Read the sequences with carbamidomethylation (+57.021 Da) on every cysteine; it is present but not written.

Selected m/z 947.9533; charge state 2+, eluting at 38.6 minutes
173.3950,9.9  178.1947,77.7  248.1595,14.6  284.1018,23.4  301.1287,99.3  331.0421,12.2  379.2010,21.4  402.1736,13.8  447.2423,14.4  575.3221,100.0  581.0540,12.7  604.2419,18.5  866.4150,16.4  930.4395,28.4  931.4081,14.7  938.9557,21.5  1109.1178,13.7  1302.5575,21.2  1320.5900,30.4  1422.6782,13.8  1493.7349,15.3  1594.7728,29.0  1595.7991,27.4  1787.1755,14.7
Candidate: YHTAMSDGSEKIPVMTK
Conf.: 0.90
PTMs: none
Theoretical neutral mass: 1893.8965 Da
Precursor error: -2.3 ppm
Explained intensity: 60%
Bond coverage: 7 of 16
From protein: Unconventional myosin-VIIa (MYO7A, Q13402)
Organism: Homo sapiens
Stretches of unproven order: M5-I12, P13-V14, T16-K17
Ions assigned: y2 248.1595; b2 301.1287; y3 379.2010; b3 402.1736; y5 575.3221; y16^2 866.4150; precursor-18^2 938.9557; b12-18 1302.5575; b12 1320.5900; y13 1422.6782; y14 1493.7349; y15 1594.7728

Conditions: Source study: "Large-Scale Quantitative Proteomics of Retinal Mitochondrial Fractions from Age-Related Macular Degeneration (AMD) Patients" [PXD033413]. Organism: Homo sapiens. Sample conditions: material: retinal pigment epithelium, organelle-enriched fraction; clinical group: early AMD (Minnesota Grading System stage 2). Peptides were generated by digestion with trypsin. Data were collected on Orbitrap Fusion Lumos.